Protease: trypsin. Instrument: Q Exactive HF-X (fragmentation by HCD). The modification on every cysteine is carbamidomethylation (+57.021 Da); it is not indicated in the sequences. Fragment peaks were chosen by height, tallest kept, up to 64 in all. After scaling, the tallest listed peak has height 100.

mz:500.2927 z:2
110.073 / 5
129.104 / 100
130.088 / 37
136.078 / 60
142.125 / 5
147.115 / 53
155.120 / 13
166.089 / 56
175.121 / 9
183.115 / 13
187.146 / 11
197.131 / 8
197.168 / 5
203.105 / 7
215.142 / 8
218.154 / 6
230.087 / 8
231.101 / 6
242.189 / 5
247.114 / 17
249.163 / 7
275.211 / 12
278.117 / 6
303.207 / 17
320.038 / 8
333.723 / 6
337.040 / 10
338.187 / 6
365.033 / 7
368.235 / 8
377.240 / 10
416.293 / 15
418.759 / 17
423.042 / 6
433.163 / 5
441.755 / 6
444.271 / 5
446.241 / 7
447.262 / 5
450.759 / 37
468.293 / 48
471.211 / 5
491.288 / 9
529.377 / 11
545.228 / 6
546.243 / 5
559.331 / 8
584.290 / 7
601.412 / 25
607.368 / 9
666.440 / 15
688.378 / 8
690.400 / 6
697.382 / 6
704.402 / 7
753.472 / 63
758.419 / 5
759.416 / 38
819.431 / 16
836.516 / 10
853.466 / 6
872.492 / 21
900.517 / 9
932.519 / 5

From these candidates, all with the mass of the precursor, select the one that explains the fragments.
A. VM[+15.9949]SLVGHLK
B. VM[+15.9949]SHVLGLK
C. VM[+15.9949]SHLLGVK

The answer is C, VM[+15.9949]SHLLGVK. Matched b and y fragment ions: 8 for A, 10 for B and 14 for C.

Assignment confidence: 0.99
Peak annotations: {"110.07": "H immonium", "129.10": "y1-18", "130.09": "y1-17", "147.12": "y1", "183.12": "b2-64", "247.11": "b2", "303.21": "y3", "333.72": "y6^2", "338.19": "int SHL", "368.24": "y7-18^2", "377.24": "y7^2", "416.29": "y4", "418.76": "y8-64^2", "441.76": "y8-18^2", "450.76": "y8^2", "468.29": "precursor-64^2", "471.21": "b4", "491.29": "precursor-18^2", "529.38": "y5", "584.29": "b5", "666.44": "y6", "690.40": "b7-64", "697.38": "b6", "753.47": "y7", "853.47": "b8", "900.52": "y8"}